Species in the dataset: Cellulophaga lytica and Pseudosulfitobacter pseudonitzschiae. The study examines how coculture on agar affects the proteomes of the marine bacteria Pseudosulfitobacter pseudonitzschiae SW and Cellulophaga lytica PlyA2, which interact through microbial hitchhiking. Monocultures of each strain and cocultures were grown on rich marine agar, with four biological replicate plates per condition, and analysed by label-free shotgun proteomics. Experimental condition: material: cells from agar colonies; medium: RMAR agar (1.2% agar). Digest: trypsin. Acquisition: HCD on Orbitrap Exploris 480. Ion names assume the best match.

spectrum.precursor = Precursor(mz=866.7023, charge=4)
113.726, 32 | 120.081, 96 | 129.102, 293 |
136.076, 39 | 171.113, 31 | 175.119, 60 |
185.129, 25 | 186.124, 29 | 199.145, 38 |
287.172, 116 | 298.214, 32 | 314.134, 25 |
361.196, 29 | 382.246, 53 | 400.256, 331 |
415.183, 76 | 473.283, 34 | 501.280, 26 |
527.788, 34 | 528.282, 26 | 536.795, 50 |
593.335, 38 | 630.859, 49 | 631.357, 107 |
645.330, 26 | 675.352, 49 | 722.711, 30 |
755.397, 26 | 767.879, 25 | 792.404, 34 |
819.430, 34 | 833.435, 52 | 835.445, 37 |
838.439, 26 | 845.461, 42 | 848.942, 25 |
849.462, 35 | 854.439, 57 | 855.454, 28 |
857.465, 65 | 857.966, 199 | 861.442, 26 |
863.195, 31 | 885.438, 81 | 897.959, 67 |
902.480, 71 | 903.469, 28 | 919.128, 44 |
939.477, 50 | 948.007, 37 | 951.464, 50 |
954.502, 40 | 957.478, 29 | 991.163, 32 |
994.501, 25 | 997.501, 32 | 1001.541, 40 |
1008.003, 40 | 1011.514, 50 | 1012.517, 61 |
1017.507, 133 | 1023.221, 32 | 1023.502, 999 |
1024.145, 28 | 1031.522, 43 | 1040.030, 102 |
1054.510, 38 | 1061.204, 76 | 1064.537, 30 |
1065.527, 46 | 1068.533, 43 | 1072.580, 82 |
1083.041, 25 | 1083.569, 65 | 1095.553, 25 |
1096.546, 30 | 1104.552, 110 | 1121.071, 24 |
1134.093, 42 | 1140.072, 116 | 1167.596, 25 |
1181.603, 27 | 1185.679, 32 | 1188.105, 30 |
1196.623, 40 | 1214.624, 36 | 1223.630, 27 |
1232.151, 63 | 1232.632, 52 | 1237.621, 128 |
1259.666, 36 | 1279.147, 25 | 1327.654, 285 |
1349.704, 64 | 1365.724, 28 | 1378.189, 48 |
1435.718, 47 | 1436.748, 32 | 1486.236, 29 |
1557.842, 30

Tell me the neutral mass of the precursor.
3462.780 Da, the result of (m/z minus 1.00728) times 4.

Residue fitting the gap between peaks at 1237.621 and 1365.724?
The distance between the peaks is 128.103, which fits the residue mass of lysine (K), 128.095.

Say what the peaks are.
854.439 (y7), 1012.517 (y9), 1237.621 (y11), 1365.724 (y12), 833.435 (y15^2+), 897.959 (y16^2+), 954.502 (y17^2+), 1011.514 (y18^2+), 1040.030 (y19^2+), 1104.552 (y20^2+), 1140.072 (y21^2+), 1196.623 (y22^2+), 1232.151 (y23^2+), 755.397 (b8), 902.480 (b9), 1001.541 (b10), 501.280 (b10^2+), 1072.580 (b11), 536.795 (b11^2+), 1185.679 (b12), 593.335 (b12^2+), 835.445 (b17^2+), 1435.718 (b28^2+), 957.478 (b28^3+), 129.102 (y1-18), 994.501 (y9-18), 1031.522 (y19-17^2+), 1095.553 (y20-18^2+), 1188.105 (y22-17^2+), 1223.630 (y23-17^2+), 885.438 (b9-17), 527.788 (b11-18^2+), 528.282 (b11-17^2+), 120.081 (immonium F), 136.076 (immonium Y)

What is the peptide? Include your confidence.
#1 KTPGTVGNFVALAEGNLENSVKPQGTPYYNGLK	almost certain

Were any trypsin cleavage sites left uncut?
Missed after K1; count 1.

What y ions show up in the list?
y7, y9, y11, y12, y15, y16, y17, y18, y19, y20, y21, y22 and y23.

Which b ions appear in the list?
b8, b9, b10, b11, b12, b17 and b28.

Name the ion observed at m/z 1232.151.
The ion y23^2+ gives the peak at m/z 1232.151; it corresponds to the last 23 residues (ALAEGNLENSVKPQGTPYYNGLK), charge 2+.